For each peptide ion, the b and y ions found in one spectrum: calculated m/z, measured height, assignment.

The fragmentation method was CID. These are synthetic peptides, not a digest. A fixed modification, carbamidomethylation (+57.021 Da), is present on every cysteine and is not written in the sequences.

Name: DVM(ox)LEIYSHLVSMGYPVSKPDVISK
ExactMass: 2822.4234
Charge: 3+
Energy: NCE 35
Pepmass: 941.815
peak_list:
  1754.813: 12  # b15+
  1591.750: 7  # b14+
  1507.782: 7  # y14+
  1403.688: 5  # b12+
  1339.166: 2  # b24++
  1316.656: 21  # b11+
  1305.171: 2  # y23++
  1295.650: 2  # b23++
  1289.710: 12  # y12+
  1232.688: 40  # y11+
  1231.654: 37  # y22++
  1217.587: 9  # b10+
  1189.574: 14  # b21++
  1175.112: 42  # y21++
  1110.590: 51  # y20++
  1104.503: 5  # b9+
  1083.534: 5  # b19++
  1069.625: 100  # y10+
  1054.048: 67  # y19++
  972.572: 26  # y9+
  929.001: 16  # y17++
  926.436: 5  # b16++
  880.412: 7  # b7+
  877.910: 5  # b15++
  873.504: 19  # y8+
  860.471: 12  # y16++
  803.929: 9  # y15++
  796.378: 21  # b14++
  786.472: 9  # y7+
  754.395: 21  # y14++
  717.349: 9  # b6+
  710.879: 7  # y13++
  702.347: 9  # b12++
  658.377: 21  # y6+
  645.359: 9  # y12++
  616.848: 9  # y11++
  609.297: 5  # b10++
  604.265: 12  # b5+
  535.316: 49  # y10++
  475.222: 5  # b4+
  446.297: 9  # y4+
  362.138: 14  # b3+

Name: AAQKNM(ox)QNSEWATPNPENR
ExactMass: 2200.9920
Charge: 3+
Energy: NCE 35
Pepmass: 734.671
peak_list:
  1476.654: 5  # b13+
  1375.606: 4  # b12+
  1304.569: 4  # b11+
  1118.490: 15  # b10+
  1084.517: 10  # y9+
  1014.447: 4  # b18++
  989.447: 3  # b9+
  966.437: 2  # y16++
  957.426: 6  # b17++
  902.415: 7  # b8+
  898.438: 28  # y8+
  845.368: 4  # y14++
  844.378: 16  # b15++
  827.401: 50  # y7+
  788.372: 3  # b7+
  787.357: 2  # b14++
  771.850: 2  # y13++
  726.353: 100  # y6+
  707.821: 8  # y12++
  688.307: 59  # b12++
  660.313: 3  # b6+
  652.788: 40  # b11++
  650.799: 2  # y11++
  629.300: 11  # y5+
  607.283: 2  # y10++
  559.748: 18  # b10++
  542.762: 11  # y9++
  515.257: 23  # y4+
  513.278: 2  # b5+
  495.227: 3  # b9++
  451.711: 3  # b8++
  414.204: 7  # y7++
  399.235: 1  # b4+
  363.680: 10  # y6++
  289.162: 4  # y2+
  271.140: 2  # b3+

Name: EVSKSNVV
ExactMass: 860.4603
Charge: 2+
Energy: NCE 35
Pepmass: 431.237
peak_list:
  744.389: 62  # b7+
  633.357: 100  # y6+
  546.325: 15  # y5+
  418.230: 46  # y4+
  372.698: 69  # b7++
  317.182: 8  # y6++
  229.118: 31  # b2+
  217.155: 23  # y2+

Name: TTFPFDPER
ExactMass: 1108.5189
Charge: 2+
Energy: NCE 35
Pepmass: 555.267
peak_list:
  935.415: 7  # b8+
  907.431: 22  # y7+
  760.362: 87  # y6+
  709.319: 9  # b6+
  663.310: 7  # y5+
  594.292: 2  # b5+
  516.241: 11  # y4+
  504.743: 7  # y8++
  454.219: 100  # y7++
  447.224: 4  # b4+
  401.214: 13  # y3+
  380.685: 18  # y6++
  350.171: 7  # b3+
  332.158: 44  # y5++
  304.162: 2  # y2+
  203.103: 6  # b2+
  175.119: 13  # y1+

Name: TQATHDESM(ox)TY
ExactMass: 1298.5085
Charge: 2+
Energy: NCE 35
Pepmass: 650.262
peak_list:
  1118.442: 7  # b10+
  1070.410: 21  # y9+
  1017.394: 69  # b9+
  999.372: 14  # y8+
  870.359: 17  # b8+
  783.327: 31  # b7+
  559.725: 100  # b10++
  539.257: 3  # b5+
  517.196: 10  # y4+
  509.201: 17  # b9++
  500.190: 24  # y8++
  430.164: 7  # y3+
  283.129: 38  # y2+
  230.114: 10  # b2+

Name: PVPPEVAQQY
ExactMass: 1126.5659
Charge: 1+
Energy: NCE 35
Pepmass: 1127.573
peak_list:
  946.499: 7  # b9+
  931.452: 100  # y8+
  834.399: 1  # y7+
  818.441: 4  # b8+
  690.382: 2  # b7+
  619.345: 2  # b6+